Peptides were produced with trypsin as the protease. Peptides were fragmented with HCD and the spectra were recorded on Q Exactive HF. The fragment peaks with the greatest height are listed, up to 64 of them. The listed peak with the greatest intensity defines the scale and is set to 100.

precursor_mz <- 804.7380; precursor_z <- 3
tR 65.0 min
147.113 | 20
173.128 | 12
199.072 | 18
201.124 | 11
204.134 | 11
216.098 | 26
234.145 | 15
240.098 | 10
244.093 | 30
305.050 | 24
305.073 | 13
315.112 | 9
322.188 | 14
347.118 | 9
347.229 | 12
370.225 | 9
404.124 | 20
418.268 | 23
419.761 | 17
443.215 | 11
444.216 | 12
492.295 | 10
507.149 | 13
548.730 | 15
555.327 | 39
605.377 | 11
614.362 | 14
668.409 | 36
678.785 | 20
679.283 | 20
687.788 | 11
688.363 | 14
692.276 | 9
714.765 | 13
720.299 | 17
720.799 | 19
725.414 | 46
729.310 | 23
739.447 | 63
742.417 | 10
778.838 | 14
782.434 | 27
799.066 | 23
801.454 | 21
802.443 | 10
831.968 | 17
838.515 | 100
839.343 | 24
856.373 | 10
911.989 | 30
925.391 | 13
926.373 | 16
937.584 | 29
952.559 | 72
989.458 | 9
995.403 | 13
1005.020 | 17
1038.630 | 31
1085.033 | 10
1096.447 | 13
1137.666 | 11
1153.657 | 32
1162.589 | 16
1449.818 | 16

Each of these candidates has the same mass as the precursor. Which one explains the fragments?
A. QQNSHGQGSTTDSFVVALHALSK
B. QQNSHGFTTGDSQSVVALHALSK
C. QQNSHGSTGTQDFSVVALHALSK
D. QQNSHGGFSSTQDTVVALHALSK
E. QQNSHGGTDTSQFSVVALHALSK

Option D: QQNSHGGFSSTQDTVVALHALSK.

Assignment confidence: 0.99
Peak assignments: 838.515 (y8); 739.447 (y7); 555.327 (y5); 668.409 (y6); 1153.657 (y11); 1038.630 (y10); 244.093 (internal QD); 937.584 (y9); 216.098 (internal QD-CO); 839.343 (b8-NH3); 799.066 (p-NH3(3+)); 729.310 (b14-H2O(2+)); 418.268 (y4); 679.283 (b13-H2O(2+) M+1); 147.113 (y1); 678.785 (b13-H2O(2+)); 419.761 (y8(2+)); 926.373 (b9-NH3); 234.145 (y2); 778.838 (b15-H2O(2+)); 322.188 (internal ALH); 925.391 (b9-H2O); 347.229 (y3); 201.124 (y4-NH3(2+)); 687.788 (b13(2+)); 856.373 (b8); 240.098 (b2-NH3); 370.225 (y7(2+)); 989.458 (b19-NH3(2+)); 692.276 (b7-NH3)